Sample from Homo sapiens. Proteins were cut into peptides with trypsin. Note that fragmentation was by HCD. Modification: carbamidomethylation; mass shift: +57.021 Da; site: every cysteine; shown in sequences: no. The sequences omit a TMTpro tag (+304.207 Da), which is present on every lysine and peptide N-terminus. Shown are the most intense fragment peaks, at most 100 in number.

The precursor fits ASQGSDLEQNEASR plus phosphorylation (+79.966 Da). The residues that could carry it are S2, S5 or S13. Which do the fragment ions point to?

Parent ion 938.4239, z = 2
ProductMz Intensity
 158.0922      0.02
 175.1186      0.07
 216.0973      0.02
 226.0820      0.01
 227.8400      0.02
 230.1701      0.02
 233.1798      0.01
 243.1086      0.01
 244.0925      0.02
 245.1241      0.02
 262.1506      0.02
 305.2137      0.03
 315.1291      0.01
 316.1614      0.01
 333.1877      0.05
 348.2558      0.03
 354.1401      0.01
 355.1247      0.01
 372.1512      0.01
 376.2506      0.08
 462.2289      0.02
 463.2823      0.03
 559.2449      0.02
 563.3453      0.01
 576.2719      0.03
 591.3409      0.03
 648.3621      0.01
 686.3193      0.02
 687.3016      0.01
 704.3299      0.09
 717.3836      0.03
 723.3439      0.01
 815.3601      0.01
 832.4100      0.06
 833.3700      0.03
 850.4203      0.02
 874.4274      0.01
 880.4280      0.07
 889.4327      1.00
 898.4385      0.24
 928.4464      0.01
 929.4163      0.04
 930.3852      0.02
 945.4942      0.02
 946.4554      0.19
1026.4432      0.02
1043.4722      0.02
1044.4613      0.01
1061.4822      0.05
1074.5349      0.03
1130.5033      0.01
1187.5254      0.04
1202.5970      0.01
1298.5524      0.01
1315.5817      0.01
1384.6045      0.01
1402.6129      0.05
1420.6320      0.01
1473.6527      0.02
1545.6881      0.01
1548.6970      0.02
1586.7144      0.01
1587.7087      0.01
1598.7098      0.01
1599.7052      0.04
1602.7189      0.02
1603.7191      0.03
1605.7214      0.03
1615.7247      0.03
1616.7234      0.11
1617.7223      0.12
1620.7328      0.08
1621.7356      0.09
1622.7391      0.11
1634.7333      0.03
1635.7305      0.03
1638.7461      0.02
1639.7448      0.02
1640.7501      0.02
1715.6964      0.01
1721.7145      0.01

Putting the modification on S5 matches b2 at 463.2823, b3 at 591.3409 and b4 at 648.3621; putting it on S2 does not. Looking at y3 at 333.1877, y6 at 704.3299 and y8 at 946.4554, the match is with S5, not with S13. ASQGS(ph)DLEQNEASR, with S5 as the site.

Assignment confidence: 99%
Peak assignments:
- 158.0922: y1-NH3
- 175.1186: y1
- 216.0973: SQ internal
- 226.0820: NE-H2O internal
- 243.1086: QN internal
- 244.0925: NE internal
- 245.1241: y2-NH3
- 262.1506: y2
- 305.2137: intact tag
- 315.1291: NEA internal
- 316.1614: y3-NH3
- 333.1877: y3
- 348.2558: a1
- 354.1401: EQN-H2O internal
- 372.1512: EQN internal
- 376.2506: b1
- 462.2289: y4
- 463.2823: b2
- 559.2449: y5-NH3
- 563.3453: a3
- 576.2719: y5
- 591.3409: b3
- 648.3621: b4
- 686.3193: y6-H2O
- 687.3016: y6-NH3
- 704.3299: y6
- 717.3836: b5-H3PO4
- 815.3601: b5
- 832.4100: b6-H3PO4
- 833.3700: y7
- 889.4327: precursor-H3PO4 2+
- 928.4464: y8-H2O
- 929.4163: precursor-H2O 2+
- 930.3852: b6
- 945.4942: b7-H3PO4
- 946.4554: y8
- 1026.4432: b7-NH3
- 1043.4722: b7
- 1044.4613: y9-NH3
- 1061.4822: y9
- 1074.5349: b8-H3PO4
- 1130.5033: y10-H3PO4
- 1187.5254: y11-H3PO4
- 1202.5970: b9-H3PO4
- 1315.5817: y12-H3PO4
- 1402.6129: y13-H3PO4